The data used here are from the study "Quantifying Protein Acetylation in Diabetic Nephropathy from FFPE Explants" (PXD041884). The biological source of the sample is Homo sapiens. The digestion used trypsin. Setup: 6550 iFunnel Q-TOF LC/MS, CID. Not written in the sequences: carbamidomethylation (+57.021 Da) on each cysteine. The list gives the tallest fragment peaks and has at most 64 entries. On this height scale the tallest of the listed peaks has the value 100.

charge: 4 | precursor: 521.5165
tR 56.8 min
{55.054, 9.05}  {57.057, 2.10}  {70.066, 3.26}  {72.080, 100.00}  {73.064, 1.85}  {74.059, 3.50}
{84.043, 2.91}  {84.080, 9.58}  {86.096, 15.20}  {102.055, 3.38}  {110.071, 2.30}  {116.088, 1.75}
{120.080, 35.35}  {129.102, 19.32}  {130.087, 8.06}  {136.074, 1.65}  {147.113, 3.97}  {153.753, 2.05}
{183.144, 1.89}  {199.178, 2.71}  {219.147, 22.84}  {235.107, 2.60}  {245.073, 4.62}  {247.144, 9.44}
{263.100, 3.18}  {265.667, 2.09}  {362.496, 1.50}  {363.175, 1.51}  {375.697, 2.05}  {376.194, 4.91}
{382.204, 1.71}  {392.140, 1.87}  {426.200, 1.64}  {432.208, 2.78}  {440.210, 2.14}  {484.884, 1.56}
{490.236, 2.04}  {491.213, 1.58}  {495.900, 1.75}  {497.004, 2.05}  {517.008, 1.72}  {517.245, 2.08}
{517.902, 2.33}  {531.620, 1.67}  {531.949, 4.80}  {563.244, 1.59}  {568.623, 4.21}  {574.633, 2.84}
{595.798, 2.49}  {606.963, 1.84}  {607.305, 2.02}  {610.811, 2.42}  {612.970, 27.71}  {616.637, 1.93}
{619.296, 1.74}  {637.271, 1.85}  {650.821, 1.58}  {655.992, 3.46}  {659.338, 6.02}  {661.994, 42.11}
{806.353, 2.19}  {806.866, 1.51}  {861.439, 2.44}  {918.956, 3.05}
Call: VFDEFKPLVEEPQNLIK with a calcium ion in place of two protons (+37.947 Da) (unlocalised) [highly likely, 90%]
Source protein: Albumin (ALB, P02768)
Interpreted peaks:
| m/z | ion |
|---|---|
| 70.07 | immonium P |
| 72.08 | immonium V |
| 74.06 | y1^2+ |
| 84.04 | immonium E-H2O |
| 84.08 | immonium K-NH3 |
| 86.10 | immonium L/I |
| 102.06 | immonium E |
| 120.08 | immonium F |
| 129.10 | y1-H2O |
| 130.09 | y1-NH3 |
| 147.11 | y1 |
| 219.15 | a2 |
| 235.11 | int(FD-CO) |
| 247.14 | b2 |
| 263.10 | int(FD) |
| 440.21 | y7^2+ |
| 491.21 | b4 |
| 517.01 | p-H2O^4+ |
| 531.62 | y13^3+ |
| 574.63 | y14^3+ |
| 610.81 | y10^2+ |
| 612.97 | y15^3+ |
| 650.82 | y11-NH3^2+ |
| 659.34 | y11^2+ |
| 661.99 | y16^3+ |
| 861.44 | y14^2+ |
| 918.96 | y15^2+ |